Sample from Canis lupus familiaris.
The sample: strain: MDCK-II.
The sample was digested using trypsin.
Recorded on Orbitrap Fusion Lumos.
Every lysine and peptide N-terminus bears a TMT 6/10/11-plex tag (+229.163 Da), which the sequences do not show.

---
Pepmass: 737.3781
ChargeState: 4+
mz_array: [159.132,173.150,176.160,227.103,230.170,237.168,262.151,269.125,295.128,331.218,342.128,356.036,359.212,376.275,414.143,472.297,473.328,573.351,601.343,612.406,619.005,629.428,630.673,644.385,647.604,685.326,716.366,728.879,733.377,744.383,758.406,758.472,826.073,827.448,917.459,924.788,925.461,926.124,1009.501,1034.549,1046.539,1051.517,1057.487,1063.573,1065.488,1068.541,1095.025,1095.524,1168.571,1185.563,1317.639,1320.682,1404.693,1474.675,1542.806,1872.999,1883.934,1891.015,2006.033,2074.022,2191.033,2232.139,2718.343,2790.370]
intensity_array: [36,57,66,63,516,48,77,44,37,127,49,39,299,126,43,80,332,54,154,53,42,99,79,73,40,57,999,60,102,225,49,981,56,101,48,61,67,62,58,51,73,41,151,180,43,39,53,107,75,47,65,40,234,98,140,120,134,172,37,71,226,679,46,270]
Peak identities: y1 +K (376.275); y2 +P (473.328); y2^2+ (237.168); y3 +R (629.428); y4 +E (758.472); y6 +W[+3.9949]D (1063.573); y9 +PED (1404.693); y11^3+ +QK (630.673); y14^3+ +PED (744.383); b1 +E (359.212); b2 +I (472.297); b3 +E (601.343); b4 +D (716.366); b7 +PED (1057.487); b9 +QK (1542.806); b12 +PED (1883.934); b14^2+ +W[+3.9949]D (1095.025); y3-NH3 (612.406); y6-NH3 (1046.539); y11-NH3 (1872.999); a1 (331.218); a3 (573.351); internal PE (227.103); internal EDP (342.128); internal PEDQK (827.448); intact tag (230.170); b14^2+ isotope (1095.524)
Best hit: EIEDPEDQKPEDW[+3.9949]DERPK
How sure: high
Mods: oxidation to kynurenine on W13; Monoisotopic mass: 2945.4863 Da; Explained intensity: 64%; Bond coverage: 11 of 17; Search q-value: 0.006; Protein: Calnexin (CANX, P24643); Species: Canis lupus; Precursor neutral mass: 2945.483 Da; Residues whose order the peaks leave open: P5-D7, Q8-K9, P10-D12, W13-D14